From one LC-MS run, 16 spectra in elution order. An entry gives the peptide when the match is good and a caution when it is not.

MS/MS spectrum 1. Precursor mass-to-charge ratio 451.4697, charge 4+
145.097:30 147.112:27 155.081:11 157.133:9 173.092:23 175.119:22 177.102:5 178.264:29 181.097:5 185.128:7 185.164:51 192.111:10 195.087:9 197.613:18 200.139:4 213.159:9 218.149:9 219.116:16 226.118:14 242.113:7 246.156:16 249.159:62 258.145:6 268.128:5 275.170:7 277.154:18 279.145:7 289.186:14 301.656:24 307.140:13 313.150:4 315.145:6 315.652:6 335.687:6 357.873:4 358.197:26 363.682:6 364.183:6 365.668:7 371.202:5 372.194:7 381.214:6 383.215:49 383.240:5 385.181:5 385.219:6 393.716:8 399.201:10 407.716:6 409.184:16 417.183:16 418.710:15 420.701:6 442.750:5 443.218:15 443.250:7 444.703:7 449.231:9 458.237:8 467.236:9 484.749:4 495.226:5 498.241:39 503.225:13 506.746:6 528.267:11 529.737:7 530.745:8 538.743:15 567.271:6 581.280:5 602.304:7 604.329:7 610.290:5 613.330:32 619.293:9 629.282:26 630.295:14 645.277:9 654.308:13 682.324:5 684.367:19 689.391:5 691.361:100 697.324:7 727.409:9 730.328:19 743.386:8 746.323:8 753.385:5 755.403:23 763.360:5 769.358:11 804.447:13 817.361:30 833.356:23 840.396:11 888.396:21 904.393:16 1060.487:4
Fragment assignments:
  175.119 y1 +R
  246.156 y2 +A
  383.215 y3 +H
  192.111 y3²⁺
  498.241 y4 +D
  629.282 y5 +M
  315.145 y5²⁺
  730.328 y6 +T
  365.668 y6²⁺
  817.361 y7 +S
  409.184 y7²⁺
  888.396 y8 +A
  444.703 y8²⁺
  495.226 y9²⁺ +T
  1060.487 y10 +A
  530.745 y10²⁺
  195.087 b2 +HG
  467.236 b4 +SK[Carbamidomethyl]
  630.295 b5 +Y
  315.652 b5²⁺
  743.386 b6 +L
  372.194 b6²⁺
  407.716 b7²⁺ +A
  458.237 b8²⁺ +T
  307.140 b5-NH3²⁺
  363.682 b6-NH3²⁺
  399.201 b7-NH3²⁺
  484.749 b9-H2O²⁺
  528.267 b10-H2O²⁺
  602.304 a5
Suggested sequence: HGSK[Carbamidomethyl]YLATASTMDHAR
Match probability: 0.50
Alternative assignments: H[Carbamidomethyl]GSKYLATASTMDHAR, 0.15; [Carbamidomethyl]-HGSKYLATASTMDHAR, 0.10
The peaks do not settle the modification site.

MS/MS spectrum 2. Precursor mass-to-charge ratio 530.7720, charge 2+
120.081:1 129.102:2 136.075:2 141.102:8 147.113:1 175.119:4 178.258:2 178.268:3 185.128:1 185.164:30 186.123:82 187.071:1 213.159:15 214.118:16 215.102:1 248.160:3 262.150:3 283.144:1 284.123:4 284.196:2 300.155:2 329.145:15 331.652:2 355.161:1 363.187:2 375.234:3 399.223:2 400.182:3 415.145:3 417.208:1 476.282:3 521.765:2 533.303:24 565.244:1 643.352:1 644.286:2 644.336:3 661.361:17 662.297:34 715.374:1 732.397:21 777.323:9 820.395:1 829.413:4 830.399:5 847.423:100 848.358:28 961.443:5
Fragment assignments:
  175.119 y1 +R
  262.150 y2 +S
  375.234 y3 +L
  476.282 y4 +T
  533.303 y5 +G
  661.361 y6 +Q
  732.397 y7 +A
  847.423 y8 +D
  214.118 b2 +[Carbamidomethyl]-GV
  329.145 b3 +D
  400.182 b4 +A
  643.352 y6-H2O
  644.336 y6-NH3
  715.374 y7-NH3
  829.413 y8-H2O
  830.399 y8-NH3
  186.123 a2
  521.765 parent-H2O²⁺
  187.071 internal DA
  215.102 internal VD
Suggested sequence: [Carbamidomethyl]-GVDAQGTLSR
Match probability: 0.65

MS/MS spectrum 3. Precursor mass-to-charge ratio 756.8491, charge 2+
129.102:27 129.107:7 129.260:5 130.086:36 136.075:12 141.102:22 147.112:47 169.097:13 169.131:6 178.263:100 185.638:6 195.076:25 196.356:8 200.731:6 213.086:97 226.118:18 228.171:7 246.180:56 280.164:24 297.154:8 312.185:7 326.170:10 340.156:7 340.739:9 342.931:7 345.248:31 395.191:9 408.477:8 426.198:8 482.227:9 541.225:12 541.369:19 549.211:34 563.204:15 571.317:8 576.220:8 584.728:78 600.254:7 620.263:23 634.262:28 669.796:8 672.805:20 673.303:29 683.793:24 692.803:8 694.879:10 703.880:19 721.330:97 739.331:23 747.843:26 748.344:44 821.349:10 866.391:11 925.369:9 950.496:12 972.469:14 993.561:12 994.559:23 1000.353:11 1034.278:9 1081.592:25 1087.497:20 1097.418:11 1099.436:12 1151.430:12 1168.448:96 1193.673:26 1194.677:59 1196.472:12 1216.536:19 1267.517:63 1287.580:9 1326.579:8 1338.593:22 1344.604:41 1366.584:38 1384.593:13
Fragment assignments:
  147.112 y1 +K
  246.180 y2 +V
  345.248 y3 +V
  950.496 y8
  1087.497 y9 +D[Cation:Na]
  1216.536 y10 +E
  1287.580 y11 +A
  1344.604 y12 +G
  672.805 y12²⁺
  721.330 y13²⁺ +P
  169.097 b2 +AP
  226.118 b3 +G
  297.154 b4 +A
  426.198 b5 +E
  563.204 b6 +D[Cation:Na]
  925.369 b9 +YAQ
  1168.448 b11 +QD
  1267.517 b12 +V
  1366.584 b13 +V
  129.102 y1-H2O
  130.086 y1-NH3
  228.171 y2-H2O
  1326.579 y12-H2O
  1151.430 b11-NH3
  141.102 a2
  1338.593 a13
  747.843 parent-H2O²⁺
  136.075 immonium Y
  673.303 y12²⁺+i
  748.344 parent-H2O²⁺+i
Suggested sequence: APGAEDYAQQDVVK with a sodium ion in place of a proton (+21.982 Da); the site is not settled
Match probability: 0.90

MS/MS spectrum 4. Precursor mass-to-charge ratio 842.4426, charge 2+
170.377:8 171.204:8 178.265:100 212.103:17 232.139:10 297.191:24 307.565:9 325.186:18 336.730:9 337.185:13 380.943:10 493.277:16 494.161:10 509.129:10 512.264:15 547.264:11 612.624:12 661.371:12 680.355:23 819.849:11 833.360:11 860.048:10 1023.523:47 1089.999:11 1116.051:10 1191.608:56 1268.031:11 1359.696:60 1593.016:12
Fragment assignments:
  1023.523 y11
  512.264 y11²⁺
  1191.608 y13 +PA
  1359.696 y15 +PA
  680.355 y15²⁺
  212.103 b3 +PGG
  325.186 b4 +L
  493.277 b6 +PA
  661.371 b8 +PA
  297.191 a4
  337.185 internal PAPA
Suggested sequence: PGGLPAPAPGPTSSPGPAR
Match probability: 0.60

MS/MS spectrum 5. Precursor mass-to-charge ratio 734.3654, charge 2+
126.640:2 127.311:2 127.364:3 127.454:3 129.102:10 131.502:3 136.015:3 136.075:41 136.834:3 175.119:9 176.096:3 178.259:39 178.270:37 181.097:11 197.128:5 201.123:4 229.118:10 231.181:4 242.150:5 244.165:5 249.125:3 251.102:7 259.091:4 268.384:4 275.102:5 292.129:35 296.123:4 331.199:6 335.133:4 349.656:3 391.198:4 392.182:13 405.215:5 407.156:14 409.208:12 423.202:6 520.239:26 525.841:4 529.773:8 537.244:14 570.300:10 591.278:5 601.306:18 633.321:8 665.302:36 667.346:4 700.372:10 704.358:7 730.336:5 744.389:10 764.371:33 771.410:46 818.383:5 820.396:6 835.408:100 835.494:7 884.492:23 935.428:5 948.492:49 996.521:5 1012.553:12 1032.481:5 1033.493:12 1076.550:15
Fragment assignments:
  175.119 y1 +R
  423.202 y3 +M[Oxidation]T
  537.244 y4 +N
  665.302 y5 +Q
  764.371 y6 +V
  835.408 y7 +A
  948.492 y8 +I
  1076.550 y9 +Q
  229.118 b2 +LD
  392.182 b3 +Y
  520.239 b4 +Q
  633.321 b5 +I
  704.358 b6 +A
  601.306 y5-CH4SO
  700.372 y6-CH4SO
  771.410 y7-CH4SO
  818.383 y7-NH3
  884.492 y8-CH4SO
  1012.553 y9-CH4SO
  529.773 y9-H2O²⁺
  201.123 a2
  242.150 internal QI
  292.129 internal YQ
  405.215 internal YQI
  407.156 internal DYQ
  136.075 immonium Y
Suggested sequence: LDYQIAVQNM[Oxidation]TR
Match probability: 0.75

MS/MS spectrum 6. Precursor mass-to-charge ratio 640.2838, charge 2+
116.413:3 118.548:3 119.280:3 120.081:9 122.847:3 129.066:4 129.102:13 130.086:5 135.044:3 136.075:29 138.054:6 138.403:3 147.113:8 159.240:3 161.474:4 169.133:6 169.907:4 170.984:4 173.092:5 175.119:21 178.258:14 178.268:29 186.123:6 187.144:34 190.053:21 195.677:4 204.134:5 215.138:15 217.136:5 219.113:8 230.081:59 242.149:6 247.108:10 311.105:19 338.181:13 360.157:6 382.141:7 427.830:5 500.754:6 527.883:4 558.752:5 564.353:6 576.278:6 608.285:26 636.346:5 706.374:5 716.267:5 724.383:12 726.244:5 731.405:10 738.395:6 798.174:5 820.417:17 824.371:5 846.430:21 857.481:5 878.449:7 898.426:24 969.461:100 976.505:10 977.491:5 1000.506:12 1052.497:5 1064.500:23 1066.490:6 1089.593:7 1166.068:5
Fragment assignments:
  175.119 y1 +R
  338.181 y2 +Y
  564.353 y4 +LL
  724.383 y5 +C[Carbamidomethyl]
  898.426 y6 +C[Propionamide]
  969.461 y7 +A
  558.752 y8²⁺ +M[Oxidation]
  311.105 b2 +YM[Oxidation]
  382.141 b3 +A
  1052.497 y8-CH4SO
  247.108 b2-CH4SO
  608.285 parent-CH4SO²⁺
  136.075 immonium Y
Suggested sequence: YM[Oxidation]AC[Propionamide]C[Carbamidomethyl]LLYR
Match probability: 0.90

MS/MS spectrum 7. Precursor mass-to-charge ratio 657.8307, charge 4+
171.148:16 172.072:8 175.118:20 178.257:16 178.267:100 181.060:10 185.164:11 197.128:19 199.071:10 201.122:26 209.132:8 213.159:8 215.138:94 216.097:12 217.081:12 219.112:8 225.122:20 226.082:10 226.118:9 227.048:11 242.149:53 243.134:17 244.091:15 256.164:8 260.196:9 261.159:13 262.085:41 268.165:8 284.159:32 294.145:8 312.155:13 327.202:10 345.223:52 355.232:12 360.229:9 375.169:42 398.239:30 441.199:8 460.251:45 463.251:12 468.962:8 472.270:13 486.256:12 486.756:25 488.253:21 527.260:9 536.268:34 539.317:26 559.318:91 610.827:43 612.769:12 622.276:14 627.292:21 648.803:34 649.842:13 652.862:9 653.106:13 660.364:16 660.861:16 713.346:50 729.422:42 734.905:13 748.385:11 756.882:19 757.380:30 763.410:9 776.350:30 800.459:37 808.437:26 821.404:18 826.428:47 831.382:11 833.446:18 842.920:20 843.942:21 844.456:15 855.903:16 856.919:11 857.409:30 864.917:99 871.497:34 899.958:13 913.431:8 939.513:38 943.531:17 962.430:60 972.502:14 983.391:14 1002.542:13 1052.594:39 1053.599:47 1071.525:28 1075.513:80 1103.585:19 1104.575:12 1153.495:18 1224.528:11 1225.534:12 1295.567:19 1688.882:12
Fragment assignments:
  175.118 y1 +R
  345.223 y3 +GI
  460.251 y4 +D
  559.318 y5 +V
  729.422 y7 +AV
  800.459 y8 +A
  871.497 y9 +A
  1002.542 y10 +M
  1103.585 y11 +T
  756.882 y15²⁺
  821.404 y16²⁺ +E
  864.917 y17²⁺ +S
  242.149 internal AAV
  375.169 internal TMAA
  757.380 y15²⁺+i
Suggested sequence: AAAEVSKELSESQGHTMAAAVVDGIR via the M+1 peak
Match probability: 0.90

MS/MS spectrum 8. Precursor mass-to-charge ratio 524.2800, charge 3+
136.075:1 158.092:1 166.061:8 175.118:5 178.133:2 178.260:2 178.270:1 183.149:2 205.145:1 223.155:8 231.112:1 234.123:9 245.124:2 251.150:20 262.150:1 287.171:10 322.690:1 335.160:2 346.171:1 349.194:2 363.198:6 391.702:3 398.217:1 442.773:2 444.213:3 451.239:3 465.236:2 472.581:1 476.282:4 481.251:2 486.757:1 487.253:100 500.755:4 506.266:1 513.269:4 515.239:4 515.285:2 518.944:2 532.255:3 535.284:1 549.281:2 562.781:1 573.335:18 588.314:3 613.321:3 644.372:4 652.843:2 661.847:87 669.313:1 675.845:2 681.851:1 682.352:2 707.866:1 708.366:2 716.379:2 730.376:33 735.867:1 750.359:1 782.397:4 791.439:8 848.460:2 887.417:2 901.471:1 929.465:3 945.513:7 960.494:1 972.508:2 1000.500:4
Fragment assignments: no assignments
Suggested sequence: no confident match

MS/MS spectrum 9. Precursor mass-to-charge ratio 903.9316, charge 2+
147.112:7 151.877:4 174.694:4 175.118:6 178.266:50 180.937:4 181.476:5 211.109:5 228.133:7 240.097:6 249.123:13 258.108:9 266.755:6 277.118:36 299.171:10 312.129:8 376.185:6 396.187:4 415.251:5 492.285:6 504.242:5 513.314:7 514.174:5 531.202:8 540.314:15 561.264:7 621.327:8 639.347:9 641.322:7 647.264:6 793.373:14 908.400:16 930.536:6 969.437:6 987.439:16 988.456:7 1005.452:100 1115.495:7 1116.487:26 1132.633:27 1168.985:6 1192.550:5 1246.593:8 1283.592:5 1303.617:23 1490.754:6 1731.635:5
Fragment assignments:
  147.112 y1 +K
  492.285 y4 +MTL
  621.327 y5 +E
  793.373 y7 +GD
  908.400 y8 +N[Deamidated]
  1005.452 y9 +P
  1246.593 y11 +LQ
  1303.617 y12 +G
  277.118 b2 +FE
  376.185 b3 +V
  504.242 b4 +Q
  561.264 b5 +G
  987.439 y9-H2O
  1115.495 y10-H2O
  1116.487 y10-NH3
  249.123 a2
  228.133 internal VQ
  299.171 internal QGL
  514.174 internal PN[Deamidated]GDE
Suggested sequence: FEVQGLQPN[Deamidated]GDEMTLK
Match probability: 0.99

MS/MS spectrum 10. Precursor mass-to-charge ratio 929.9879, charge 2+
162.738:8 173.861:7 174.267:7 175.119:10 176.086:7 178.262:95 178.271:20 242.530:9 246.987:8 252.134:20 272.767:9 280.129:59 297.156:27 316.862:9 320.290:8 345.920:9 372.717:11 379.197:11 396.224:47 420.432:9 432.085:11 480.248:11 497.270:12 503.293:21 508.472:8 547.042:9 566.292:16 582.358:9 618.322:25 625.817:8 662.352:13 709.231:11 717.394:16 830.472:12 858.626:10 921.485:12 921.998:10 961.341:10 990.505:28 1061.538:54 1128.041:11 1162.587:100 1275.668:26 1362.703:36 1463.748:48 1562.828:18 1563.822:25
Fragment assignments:
  175.119 y1 +R
  503.293 y4 +QSL
  618.322 y5 +D
  717.394 y6 +V
  830.472 y7 +L
  990.505 y8 +C[Carbamidomethyl]
  1061.538 y9 +A
  1162.587 y10 +T
  1275.668 y11 +L
  1362.703 y12 +S
  1463.748 y13 +T
  1562.828 y14 +V
  297.156 b3 +GQ[Ammonia-loss]K
  396.224 b4 +V
  497.270 b5 +T
  280.129 b3-NH3
  379.197 b4-NH3
  480.248 b5-NH3
  566.292 b6-H2O
  921.485 parent-NH3²⁺
  1563.822 y14+i
Suggested sequence: GQ[Ammonia-loss]KVTSLTAC[Carbamidomethyl]LVDQSLR
Match probability: 0.55

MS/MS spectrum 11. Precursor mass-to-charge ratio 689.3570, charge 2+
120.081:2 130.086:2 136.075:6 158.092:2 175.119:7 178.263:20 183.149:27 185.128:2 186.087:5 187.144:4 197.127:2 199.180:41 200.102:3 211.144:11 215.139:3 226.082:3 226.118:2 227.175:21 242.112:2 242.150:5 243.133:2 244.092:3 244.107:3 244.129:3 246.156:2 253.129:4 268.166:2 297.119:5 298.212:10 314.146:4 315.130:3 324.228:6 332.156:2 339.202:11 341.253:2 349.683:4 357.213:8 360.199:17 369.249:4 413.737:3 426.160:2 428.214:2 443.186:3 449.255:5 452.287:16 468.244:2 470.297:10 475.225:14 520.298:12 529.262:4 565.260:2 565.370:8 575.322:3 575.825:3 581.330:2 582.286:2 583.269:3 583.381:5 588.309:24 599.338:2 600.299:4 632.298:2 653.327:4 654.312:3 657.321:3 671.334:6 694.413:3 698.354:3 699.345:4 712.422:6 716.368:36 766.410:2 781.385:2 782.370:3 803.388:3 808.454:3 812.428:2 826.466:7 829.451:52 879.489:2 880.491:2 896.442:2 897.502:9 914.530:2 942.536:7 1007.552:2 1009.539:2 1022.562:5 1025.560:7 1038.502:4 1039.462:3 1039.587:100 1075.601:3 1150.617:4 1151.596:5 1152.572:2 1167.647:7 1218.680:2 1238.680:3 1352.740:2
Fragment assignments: no assignments
Suggested sequence: no reliable match

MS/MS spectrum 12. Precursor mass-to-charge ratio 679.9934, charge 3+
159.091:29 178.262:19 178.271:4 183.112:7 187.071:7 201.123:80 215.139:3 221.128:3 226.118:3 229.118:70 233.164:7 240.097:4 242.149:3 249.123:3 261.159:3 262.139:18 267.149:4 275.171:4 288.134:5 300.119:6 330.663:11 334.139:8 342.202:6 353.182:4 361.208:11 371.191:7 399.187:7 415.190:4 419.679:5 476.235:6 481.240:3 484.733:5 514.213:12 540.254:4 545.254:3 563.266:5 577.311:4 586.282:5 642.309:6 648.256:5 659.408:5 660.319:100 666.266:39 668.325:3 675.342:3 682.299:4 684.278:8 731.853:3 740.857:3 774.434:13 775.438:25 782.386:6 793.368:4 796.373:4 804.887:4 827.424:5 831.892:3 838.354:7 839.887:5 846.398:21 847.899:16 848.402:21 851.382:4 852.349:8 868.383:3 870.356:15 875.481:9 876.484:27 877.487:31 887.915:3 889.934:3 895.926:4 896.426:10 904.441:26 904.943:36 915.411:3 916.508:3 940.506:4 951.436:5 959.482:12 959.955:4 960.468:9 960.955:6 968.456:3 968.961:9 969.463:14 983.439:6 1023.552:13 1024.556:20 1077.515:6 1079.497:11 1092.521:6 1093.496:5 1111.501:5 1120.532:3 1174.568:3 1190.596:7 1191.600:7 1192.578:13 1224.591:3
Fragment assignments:
  262.139 y2 +DK
  361.208 y3 +V
  476.235 y4 +D
  563.266 y5 +S
  660.319 y6 +P
  330.663 y6²⁺
  846.398 y7 +W
  959.482 y8 +L
  229.118 b2 +VE
  342.202 b3 +L
  838.354 b7
  951.436 b8 +L
  1079.497 b9 +Q
  1192.578 b10 +L
  545.254 y5-H2O
  642.309 y6-H2O
  415.190 y7-NH3²⁺
  796.373 y13-H2O²⁺
  839.887 y14-H2O²⁺
  896.426 y15-H2O²⁺
  960.955 y16-H2O²⁺
  1174.568 b10-H2O
  201.123 a2
  242.149 internal QL
  300.119 internal PSD
  399.187 internal PSDV
  514.213 internal PSDVD
  159.091 immonium W
Suggested sequence: VELSEQQLQLWPSDVDK plus an aluminium ion in place of three protons (+23.958 Da), site not determined
Match probability: 0.90

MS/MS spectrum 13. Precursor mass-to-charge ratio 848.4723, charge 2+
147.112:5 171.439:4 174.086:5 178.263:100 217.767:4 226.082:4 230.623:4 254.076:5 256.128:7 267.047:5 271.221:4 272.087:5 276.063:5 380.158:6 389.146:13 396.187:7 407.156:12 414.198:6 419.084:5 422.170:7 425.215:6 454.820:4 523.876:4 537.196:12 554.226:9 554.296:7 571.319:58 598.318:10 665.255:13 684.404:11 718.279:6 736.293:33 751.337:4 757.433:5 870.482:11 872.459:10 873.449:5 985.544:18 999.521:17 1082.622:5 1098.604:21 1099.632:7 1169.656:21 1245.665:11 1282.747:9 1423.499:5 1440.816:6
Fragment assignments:
  757.433 y7
  872.459 y8 +D
  985.544 y9 +L
  1169.656 y11 +AI
  1282.747 y12 +L
  1440.816 y14 +SA
  256.128 b2 +[Carbamidomethyl]-TP
  414.198 b4 +SA
  598.318 b6 +LA
  396.187 b4-H2O
Suggested sequence: [Carbamidomethyl]-TPSALAILDNANVLAR
Match probability: 0.35

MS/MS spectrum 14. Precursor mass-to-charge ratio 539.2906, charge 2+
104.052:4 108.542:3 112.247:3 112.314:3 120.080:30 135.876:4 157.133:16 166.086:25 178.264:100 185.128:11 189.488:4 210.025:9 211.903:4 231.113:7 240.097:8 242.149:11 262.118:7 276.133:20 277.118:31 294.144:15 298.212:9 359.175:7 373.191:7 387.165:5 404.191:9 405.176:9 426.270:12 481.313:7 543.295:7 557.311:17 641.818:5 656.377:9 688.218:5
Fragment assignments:
  166.086 y1 +F
  294.144 y2 +Q
  185.128 b2 +AL
  298.212 b3 +L
  426.270 b4 +Q
  557.311 b5 +M
  656.377 b6 +V
  276.133 y2-H2O
  277.118 y2-NH3
  404.191 y3-H2O
  405.176 y3-NH3
  157.133 a2
  242.149 internal LQ
  359.175 internal QMV
  373.191 internal LQM
  104.052 immonium M
  120.080 immonium F
Suggested sequence: ALLQMVQQF
Match probability: 0.99

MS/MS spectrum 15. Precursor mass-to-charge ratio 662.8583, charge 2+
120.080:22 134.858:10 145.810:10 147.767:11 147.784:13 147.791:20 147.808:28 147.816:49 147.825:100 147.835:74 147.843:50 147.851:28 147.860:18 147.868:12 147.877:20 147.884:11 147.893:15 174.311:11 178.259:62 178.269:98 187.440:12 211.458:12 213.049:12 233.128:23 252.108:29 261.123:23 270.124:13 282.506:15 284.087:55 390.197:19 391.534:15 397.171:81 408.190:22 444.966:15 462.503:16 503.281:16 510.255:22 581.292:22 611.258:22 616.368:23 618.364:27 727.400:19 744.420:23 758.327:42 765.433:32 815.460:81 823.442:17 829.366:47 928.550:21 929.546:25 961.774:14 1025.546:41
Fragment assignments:
  390.197 y3 +QDK
  503.281 y4 +I
  616.368 y5 +L
  744.420 y6 +Q
  815.460 y7 +A
  928.550 y8 +L
  213.049 b2 +DN[Ammonia-loss]
  284.087 b3 +A
  397.171 b4 +L
  510.255 b5 +L
  581.292 b6 +A
  727.400 y6-NH3
  929.546 y8+i
Suggested sequence: DN[Ammonia-loss]ALLAQLIQDK
Match probability: 0.70

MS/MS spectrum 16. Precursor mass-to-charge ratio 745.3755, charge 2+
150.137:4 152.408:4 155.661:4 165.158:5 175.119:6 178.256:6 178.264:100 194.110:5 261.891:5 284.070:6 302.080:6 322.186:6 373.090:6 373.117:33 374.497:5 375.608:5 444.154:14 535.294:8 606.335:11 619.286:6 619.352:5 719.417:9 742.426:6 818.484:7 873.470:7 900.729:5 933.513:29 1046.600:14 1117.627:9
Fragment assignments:
  175.119 y1 +R
  322.186 y2 +F
  535.294 y4 +NV
  606.335 y5 +A
  719.417 y6 +L
  818.484 y7 +V
  933.513 y8 +D
  1046.600 y9 +L
  1117.627 y10 +A
  302.080 b3 +C[Pyro-carbamidomethyl]SA
  373.117 b4 +A
  444.154 b5 +A
  284.070 b3-H2O
Suggested sequence: C[Pyro-carbamidomethyl]SAAALDVLANVFR
Match probability: 0.70

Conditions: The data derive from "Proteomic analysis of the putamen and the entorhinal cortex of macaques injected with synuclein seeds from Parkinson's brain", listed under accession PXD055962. Baboons were injected in the striatum with small or large alpha-synuclein proteopathic seeds purified from Parkinson's disease brains to study prion-like spreading in primates. Proteomics of the putamen (local) and entorhinal cortex (distant) was performed to assess temporal and spatial responses to seed injection. Recorded for this sample: organism: Papio (baboon). Protease used: trypsin. How were the spectra acquired? On Orbitrap Fusion Lumos, using HCD.